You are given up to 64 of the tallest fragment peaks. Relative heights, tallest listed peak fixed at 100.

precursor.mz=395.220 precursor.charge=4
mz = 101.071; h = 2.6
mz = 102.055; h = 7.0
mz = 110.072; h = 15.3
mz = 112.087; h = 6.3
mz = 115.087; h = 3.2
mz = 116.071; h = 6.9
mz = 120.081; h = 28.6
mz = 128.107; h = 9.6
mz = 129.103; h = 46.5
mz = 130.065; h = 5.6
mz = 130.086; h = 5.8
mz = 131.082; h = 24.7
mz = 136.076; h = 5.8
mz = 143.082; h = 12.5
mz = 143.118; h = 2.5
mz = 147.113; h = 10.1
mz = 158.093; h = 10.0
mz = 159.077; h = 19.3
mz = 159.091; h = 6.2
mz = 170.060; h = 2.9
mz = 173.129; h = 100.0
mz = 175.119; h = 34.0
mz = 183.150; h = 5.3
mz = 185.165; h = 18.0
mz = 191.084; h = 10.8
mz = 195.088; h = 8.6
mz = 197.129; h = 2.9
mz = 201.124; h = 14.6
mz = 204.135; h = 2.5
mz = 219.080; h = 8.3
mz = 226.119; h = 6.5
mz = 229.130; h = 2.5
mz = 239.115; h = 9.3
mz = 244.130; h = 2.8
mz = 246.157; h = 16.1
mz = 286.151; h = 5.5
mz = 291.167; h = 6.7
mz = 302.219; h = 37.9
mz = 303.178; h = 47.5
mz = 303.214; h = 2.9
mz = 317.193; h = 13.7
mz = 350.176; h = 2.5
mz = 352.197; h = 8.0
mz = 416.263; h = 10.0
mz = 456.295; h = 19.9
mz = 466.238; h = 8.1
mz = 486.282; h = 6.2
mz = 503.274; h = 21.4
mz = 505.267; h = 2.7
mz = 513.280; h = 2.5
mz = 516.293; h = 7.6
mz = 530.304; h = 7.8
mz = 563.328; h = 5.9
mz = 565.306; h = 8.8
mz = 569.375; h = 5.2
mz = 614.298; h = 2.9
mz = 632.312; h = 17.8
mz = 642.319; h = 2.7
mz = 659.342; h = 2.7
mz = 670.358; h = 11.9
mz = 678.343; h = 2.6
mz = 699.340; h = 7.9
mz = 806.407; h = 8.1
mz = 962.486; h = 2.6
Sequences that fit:
1. SISLKDKFENLGAR	secure
Mods: none
Chemical formula: C69H116N20O22
Theoretical neutral mass: 1576.8573 Da
Explained intensity: 40%
Bond coverage: 8 of 13
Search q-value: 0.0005
Protein's organism: Neurospora crassa
Residues the ladder does not order: S1-I2, S3-K7
Peak annotations:
ion	m/z
a2	173.129
y3	303.178
y1	175.119
immonium F	120.081
y2	246.157
b2	201.124
y1-NH3	158.093
y4	416.263
y7	806.407
y5	530.304
immonium E	102.055
immonium R-NH3	112.087
y3-NH3	286.151
y6	659.342
y6-NH3	642.319
y2-NH3	229.130
y5-NH3	513.280

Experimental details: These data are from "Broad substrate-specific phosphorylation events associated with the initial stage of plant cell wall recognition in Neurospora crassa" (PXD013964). Sample from Neurospora crassa. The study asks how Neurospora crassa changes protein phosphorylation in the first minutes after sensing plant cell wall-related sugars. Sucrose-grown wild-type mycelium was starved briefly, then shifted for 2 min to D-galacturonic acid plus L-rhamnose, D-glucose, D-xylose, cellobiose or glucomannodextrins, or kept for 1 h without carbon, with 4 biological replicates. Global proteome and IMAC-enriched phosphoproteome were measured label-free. The sample: strain: FGSC 2489; genotype: wild type; medium: Vogel's salts, pre-grown on 2% sucrose; treatment: D-galacturonic acid + L-rhamnose; dose: 1 mM each; time: 2 minute. The digesting enzyme was trypsin. MS instrument: Q Exactive.